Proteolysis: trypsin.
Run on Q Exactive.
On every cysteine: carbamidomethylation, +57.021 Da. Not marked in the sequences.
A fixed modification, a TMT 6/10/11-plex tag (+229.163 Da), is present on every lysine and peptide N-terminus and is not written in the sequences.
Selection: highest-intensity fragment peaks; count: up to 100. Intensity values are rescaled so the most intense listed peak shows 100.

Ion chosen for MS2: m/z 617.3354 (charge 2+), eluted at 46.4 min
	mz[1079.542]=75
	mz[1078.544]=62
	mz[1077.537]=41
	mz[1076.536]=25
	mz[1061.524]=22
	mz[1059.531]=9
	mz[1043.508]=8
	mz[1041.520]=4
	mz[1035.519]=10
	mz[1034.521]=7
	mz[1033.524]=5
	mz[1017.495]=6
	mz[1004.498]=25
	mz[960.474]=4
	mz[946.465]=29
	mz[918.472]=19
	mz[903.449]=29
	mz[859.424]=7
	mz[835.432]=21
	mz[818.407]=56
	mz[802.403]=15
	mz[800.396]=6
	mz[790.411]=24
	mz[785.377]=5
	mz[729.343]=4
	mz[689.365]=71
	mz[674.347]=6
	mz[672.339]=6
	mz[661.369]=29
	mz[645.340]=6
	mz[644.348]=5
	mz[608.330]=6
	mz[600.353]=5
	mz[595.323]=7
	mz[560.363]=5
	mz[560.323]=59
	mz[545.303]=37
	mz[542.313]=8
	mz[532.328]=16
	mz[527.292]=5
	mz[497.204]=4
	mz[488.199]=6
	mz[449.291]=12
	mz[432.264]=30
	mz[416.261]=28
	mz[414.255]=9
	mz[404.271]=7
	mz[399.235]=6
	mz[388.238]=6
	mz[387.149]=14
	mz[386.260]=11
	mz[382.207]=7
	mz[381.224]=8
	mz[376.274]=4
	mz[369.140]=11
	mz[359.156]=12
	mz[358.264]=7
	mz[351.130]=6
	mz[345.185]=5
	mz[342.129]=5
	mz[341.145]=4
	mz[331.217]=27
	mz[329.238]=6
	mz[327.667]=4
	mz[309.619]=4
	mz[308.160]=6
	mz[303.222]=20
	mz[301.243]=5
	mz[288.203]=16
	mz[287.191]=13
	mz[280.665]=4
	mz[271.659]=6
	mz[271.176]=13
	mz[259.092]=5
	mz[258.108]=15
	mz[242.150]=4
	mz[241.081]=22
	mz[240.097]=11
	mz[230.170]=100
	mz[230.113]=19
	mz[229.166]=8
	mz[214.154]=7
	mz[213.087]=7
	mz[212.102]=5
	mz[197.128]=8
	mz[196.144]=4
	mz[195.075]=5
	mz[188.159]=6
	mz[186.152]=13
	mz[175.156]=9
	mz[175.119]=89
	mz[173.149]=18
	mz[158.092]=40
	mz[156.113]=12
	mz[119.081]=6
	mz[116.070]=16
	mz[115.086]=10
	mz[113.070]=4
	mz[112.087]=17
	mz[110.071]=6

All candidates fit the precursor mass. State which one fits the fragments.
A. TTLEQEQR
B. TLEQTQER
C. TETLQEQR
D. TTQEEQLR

D fits best.

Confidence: very strong
Identified fragments:
whole tag 230.17
y1 175.12
b4 689.37
b3 560.32
b5 818.41
y1-NH3 158.09
y4 545.30
b2 432.26
a4 661.37
y7 903.45
b6 946.47
y3 416.26
b1 331.22
a5 790.41
internal-EE-H2O 241.08
a1 303.22
internal-TQ 230.11
a6 918.47
immonium R-NH3 112.09
y2 288.20
a3 532.33
internal-QE 258.11
y6 802.40
internal-QEE 387.15
y2-NH3 271.18
internal-TQE 359.16
internal-QEE-H2O 369.14
internal-QE-H2O 240.10
b2-H2O 414.26
b3-H2O 542.31
internal-QL-CO 214.15
a2 404.27
b4-NH3 672.34
y3-NH3 399.24
internal-TQEE 488.20
b5-H2O 800.40
prec-H2O^2+ 608.33
y5 674.35
y6-NH3 785.38
internal-TQ-H2O 212.10
internal-EE 259.09
y4-H2O 527.29
internal-TQE-H2O 341.15
internal-QL 242.15